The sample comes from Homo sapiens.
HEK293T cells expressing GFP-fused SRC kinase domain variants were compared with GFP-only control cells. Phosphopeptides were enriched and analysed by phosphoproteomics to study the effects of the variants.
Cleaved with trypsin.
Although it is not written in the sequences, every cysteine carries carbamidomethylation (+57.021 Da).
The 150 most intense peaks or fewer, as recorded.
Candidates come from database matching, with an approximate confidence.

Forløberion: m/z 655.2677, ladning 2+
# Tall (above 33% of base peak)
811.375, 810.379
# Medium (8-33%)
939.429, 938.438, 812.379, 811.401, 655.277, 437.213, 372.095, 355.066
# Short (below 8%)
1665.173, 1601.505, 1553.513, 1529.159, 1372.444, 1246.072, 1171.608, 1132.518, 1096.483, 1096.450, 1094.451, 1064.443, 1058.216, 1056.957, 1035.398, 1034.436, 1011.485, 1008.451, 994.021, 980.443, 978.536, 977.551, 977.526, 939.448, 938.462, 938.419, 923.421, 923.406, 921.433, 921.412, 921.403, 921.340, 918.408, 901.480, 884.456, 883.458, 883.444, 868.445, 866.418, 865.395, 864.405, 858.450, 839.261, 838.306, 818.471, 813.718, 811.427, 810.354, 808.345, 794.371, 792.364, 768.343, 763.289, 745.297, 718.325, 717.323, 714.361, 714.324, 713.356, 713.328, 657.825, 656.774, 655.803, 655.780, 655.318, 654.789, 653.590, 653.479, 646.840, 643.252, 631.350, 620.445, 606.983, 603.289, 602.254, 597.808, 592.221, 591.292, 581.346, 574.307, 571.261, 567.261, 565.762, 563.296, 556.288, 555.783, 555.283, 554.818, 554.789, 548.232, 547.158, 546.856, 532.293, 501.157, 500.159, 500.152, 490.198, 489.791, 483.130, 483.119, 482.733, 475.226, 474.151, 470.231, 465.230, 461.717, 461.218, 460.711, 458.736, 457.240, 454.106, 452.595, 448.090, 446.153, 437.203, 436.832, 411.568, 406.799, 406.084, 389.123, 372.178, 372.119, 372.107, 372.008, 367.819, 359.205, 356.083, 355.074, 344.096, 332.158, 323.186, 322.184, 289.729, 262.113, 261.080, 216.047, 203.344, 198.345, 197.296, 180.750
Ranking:
* Y(ph)QQPFEDFR [high, 99%]
Formula: C57H77N14O20P
Precursor error: +2.5 ppm
Matched intensity: 42%
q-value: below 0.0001
Protein match: 1-phosphatidylinositol 4,5-bisphosphate phosphodiesterase gamma-1 (PLCG1, P19174)
Protein positions: 1253-1261
Protein's organism: Homo sapiens
Precursor neutral mass: 1308.521 Da
Fragment assignments: y6 810.379 | y6 M+1 811.375 | b2 372.095 | y7 938.438 | b2-NH3 355.066 | y3 437.213 | y6 M+2 812.379 | y7-H2O^2 460.711 | b3-NH3 483.130 | y5 713.328 | y7 M+1 939.448 | b3 500.152 | y6-H2O 792.364 | a2 344.096 | y2 322.184 | y7-NH3 921.412